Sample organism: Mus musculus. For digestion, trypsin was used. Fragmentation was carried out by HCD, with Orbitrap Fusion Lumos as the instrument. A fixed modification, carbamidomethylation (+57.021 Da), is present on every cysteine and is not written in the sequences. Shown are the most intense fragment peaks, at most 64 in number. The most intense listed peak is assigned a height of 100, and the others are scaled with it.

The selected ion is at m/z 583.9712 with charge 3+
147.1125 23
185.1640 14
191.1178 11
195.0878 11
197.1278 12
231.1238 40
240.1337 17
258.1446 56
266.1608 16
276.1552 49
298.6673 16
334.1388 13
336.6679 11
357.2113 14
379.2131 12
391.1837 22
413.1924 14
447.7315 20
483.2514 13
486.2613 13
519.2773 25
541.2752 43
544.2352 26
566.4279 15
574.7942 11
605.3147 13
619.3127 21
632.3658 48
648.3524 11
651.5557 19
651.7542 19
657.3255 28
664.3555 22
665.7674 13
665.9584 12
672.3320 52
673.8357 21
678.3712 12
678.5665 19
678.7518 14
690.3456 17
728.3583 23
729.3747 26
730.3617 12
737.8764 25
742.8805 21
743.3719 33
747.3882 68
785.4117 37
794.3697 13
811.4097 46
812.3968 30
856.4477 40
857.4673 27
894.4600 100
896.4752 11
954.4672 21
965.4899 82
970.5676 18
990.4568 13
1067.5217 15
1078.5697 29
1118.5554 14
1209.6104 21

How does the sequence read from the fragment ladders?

For precursor m/z 583.9712 and charge 3+: neutral mass 1748.892 Da.

The y series goes from the C-terminus, and its starting value is water plus a proton (19.018):
y1 147.1125: +128.0947 = K
y2 276.1552: +129.0427 = E
y3 391.1837: +115.0285 = D
y4 519.2773: +128.0936 = K
y5 632.3658: +113.0885 = L/I
y6 747.3882: +115.0224 = D
y7 894.4600: +147.0718 = F
y8 965.4899: +71.0299 = A
y9 1078.5697: +113.0798 = L/I
y10 1209.6104: +131.0407 = M
Delta mass, final y ion to intact peptide (MH+): 540.29 = an unassigned stretch

b ions read from the N-terminal end; the starting point is a proton (1.007):
b2 266.1608: +265.1535 = possibly H + K (order not shown)
b ion 672.3320: +406.1712 = an unassigned stretch
b ion 785.4117: +113.0797 = L/I
b ion 856.4477: +71.0360 = A
b ion 1118.5554: +262.1077 = possibly D + F (order not shown)

Joining the ladders at b 266.1608 and y 1209.6104: 275.14 = possibly F + Q, or K + M(+15.99) (order not shown)

Partial sequence: [265.1535][275.14]MLAFDLKDEK. Each L may be isoleucine.

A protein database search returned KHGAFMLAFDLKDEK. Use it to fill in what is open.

Gap 265.1535 -> KH (265.154)
Gap 275.14 -> GAF (275.127)
Calculated mass 1748.892 Da; observed 1748.892 Da.

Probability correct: 0.99
Annotated peaks:
y7	894.4600
y8	965.4899
y6	747.3882
y2-H2O	258.1446
b6	672.3320
y2	276.1552
y5	632.3658
y14++	811.4097
y14+++	541.2752
b8	856.4477
b7	785.4117
y9	1078.5697
y6-H2O	729.3747
b13++	737.8764
y4	519.2773
y1	147.1125
y3	391.1837
y10	1209.6104
y13++	742.8805
y7++	447.7315
b2	266.1608
int. DLK	357.2113
int. HGAF	413.1924
b10	1118.5554
y8++	483.2514
int. AFD	334.1388
y10++	605.3147
y6-NH3	730.3617
b6++	336.6679
int. HG	195.0878